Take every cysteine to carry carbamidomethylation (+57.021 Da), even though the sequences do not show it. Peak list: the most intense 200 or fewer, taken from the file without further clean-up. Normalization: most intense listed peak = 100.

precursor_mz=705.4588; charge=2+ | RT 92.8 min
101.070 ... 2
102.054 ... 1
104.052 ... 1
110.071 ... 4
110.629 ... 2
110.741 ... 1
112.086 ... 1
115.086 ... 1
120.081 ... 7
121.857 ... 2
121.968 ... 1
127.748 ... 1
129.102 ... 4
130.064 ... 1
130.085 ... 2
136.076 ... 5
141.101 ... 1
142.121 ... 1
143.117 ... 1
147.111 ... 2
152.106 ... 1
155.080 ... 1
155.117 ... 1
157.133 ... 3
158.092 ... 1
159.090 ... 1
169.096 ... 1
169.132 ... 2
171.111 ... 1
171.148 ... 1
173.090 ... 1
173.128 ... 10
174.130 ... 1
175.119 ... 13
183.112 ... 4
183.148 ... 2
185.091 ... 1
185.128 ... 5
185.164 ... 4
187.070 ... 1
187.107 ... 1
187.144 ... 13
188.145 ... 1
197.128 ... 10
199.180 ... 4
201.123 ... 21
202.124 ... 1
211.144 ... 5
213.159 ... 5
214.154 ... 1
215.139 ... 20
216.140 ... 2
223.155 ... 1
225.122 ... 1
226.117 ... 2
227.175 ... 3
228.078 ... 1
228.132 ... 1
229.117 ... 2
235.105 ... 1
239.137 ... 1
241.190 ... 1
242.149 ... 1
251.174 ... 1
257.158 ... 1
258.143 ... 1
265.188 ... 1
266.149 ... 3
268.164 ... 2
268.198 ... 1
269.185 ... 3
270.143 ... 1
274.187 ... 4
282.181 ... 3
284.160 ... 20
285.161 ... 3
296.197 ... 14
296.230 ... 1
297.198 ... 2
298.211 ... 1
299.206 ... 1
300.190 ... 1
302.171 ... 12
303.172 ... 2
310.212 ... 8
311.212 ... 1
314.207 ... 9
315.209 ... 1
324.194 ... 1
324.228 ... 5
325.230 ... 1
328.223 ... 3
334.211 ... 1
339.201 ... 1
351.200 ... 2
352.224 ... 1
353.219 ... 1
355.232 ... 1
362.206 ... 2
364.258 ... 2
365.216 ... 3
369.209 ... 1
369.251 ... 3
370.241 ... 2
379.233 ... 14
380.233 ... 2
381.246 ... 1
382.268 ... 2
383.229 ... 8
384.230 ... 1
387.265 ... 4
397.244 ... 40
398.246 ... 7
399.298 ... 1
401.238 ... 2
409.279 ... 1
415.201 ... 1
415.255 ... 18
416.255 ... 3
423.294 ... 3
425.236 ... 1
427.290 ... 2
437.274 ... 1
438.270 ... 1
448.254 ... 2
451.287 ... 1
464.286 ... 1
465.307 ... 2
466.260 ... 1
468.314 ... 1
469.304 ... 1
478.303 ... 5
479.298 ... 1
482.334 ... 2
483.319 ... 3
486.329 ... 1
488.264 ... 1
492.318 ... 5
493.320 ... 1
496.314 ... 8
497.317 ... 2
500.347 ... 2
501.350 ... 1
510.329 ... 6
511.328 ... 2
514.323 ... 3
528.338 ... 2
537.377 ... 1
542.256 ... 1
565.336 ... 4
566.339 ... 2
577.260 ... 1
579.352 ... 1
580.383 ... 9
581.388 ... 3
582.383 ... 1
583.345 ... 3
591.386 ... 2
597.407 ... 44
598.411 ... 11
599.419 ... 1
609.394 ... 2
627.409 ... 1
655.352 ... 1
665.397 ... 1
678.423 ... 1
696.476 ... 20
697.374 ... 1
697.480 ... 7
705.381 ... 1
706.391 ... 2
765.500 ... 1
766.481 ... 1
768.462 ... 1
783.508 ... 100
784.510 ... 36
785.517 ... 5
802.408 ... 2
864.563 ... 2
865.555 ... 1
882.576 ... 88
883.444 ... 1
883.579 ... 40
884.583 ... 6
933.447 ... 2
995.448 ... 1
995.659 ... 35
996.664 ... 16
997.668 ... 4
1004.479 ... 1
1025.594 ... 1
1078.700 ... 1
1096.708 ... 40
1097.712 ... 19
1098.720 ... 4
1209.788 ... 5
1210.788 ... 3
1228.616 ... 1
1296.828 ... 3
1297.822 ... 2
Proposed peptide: ISITLVSVPLIVR (0.99)
Mods: none
Theoretical neutral mass: 1408.9017 Da
Bond coverage: 10 of 12
Protein: Protein FAM210B, mitochondrial (FAM210B, Q96KR6)
Position in protein: 165-177
Organism: Homo sapiens
Measured neutral mass: 1408.903 Da
Residues whose order the peaks leave open: P9-I11
Fragment matches: immonium R-NH3 (112.09) | y(1)-NH3 (158.09) | int. VS-H2O (169.10) | int. VP-CO (169.13) | a(2) (173.13) | a(2) isotope (174.13) | y(1) (175.12) | b(2)-H2O (183.11) | int. PL-CO (183.15) | int. LV-CO (185.16) | int. VS (187.11) | int. IT-CO (187.14) | int. IT-CO isotope (188.15) | int. VP (197.13) | int. LI-CO (199.18) | b(2) (201.12) | b(2) isotope (202.12) | int. PL (211.14) | int. LV (213.16) | int. IT (215.14) | int. IT isotope (216.14) | int. LI (227.18) | y(2)-NH3 (257.16) | int. SVP-H2O (266.15) | y(2) (274.19) | int. LVS-H2O (282.18) | int. SVP (284.16) | int. SVP isotope (285.16) | b(3)-H2O (296.20) | b(3)-H2O isotope (297.20) | int. LVS (300.19) | int. SIT (302.17) | int. SIT isotope (303.17) | int. VPL (310.21) | b(3) (314.21) | b(3) isotope (315.21) | int. PLI (324.23) | int. PLI isotope (325.23) | int. ITL (328.22) | y(3)-NH3 (370.24) | int. VSVP (383.23) | int. VSVP isotope (384.23) | b(4)-H2O (397.24) | b(4)-H2O isotope (398.25) | int. TLVS (401.24) | b(4) (415.26) | b(4) isotope (416.26) | int. VPLI (423.29) | int. ITLV (427.29) | a(5) (500.35) | a(5) isotope (501.35) | b(5)-H2O (510.33) | b(5)-H2O isotope (511.33) | b(5) (528.34) | y(5)-NH3 (580.38) | y(5)-NH3 isotope (581.39) | y(5) (597.41) | y(5) isotope (598.41) | y(5) 2nd isotope (599.42) | b(6)-H2O (609.39) | b(6) (627.41) | y(6) (696.48) | y(6) isotope (697.48) | y(7)-H2O (765.50) | y(7)-NH3 (766.48) | y(7) (783.51) | y(7) isotope (784.51) | y(7) 2nd isotope (785.52) | y(8)-H2O (864.56) | y(8)-NH3 (865.56) | y(8) (882.58) | y(8) isotope (883.58) | y(8) 2nd isotope (884.58) | y(9) (995.66) | y(9) isotope (996.66) | y(9) 2nd isotope (997.67) | y(10)-H2O (1078.70) | y(10) (1096.71) | y(10) isotope (1097.71) | y(10) 2nd isotope (1098.72) | y(11) (1209.79) | y(11) isotope (1210.79) | y(12) (1296.83) | y(12) isotope (1297.82)

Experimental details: Sampled organism(s): Homo sapiens. The enzyme used for digestion was trypsin. Measured on Q Exactive Plus (HCD).